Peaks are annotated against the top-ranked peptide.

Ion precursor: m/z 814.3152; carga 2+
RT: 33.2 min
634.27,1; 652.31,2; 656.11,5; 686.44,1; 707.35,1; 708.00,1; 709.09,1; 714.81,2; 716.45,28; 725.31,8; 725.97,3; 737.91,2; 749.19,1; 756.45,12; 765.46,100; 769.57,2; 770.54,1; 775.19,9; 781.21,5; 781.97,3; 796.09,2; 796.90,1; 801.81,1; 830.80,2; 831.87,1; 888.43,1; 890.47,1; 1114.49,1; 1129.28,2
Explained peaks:
714.81: y15-H3PO4++
781.21: a8
765.46: prec-H3PO4++
Top candidate: TGMGS[+79.9663]GS[+79.9663]AGKEGGPFK, moderate, 75% / T[+79.9663]GMGSGS[+79.9663]AGKEGGPFK, very weak, 10%
Source protein: C2 domain-containing protein 5 (C2cd5, Q7TPS5) | Location: 317-332

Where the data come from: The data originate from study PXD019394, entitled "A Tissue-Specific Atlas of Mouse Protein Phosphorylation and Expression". Sample from Mus musculus. Experimental condition: run type: fraction series; material: testis; extract: phosphopeptides, SCX-IMAC enrichment; fraction: 5. Proteins were digested with trypsin. MS/MS on LTQ Orbitrap, fragmentation by CID. Fragments were measured at unit resolution, so match them within 0.5 m/z.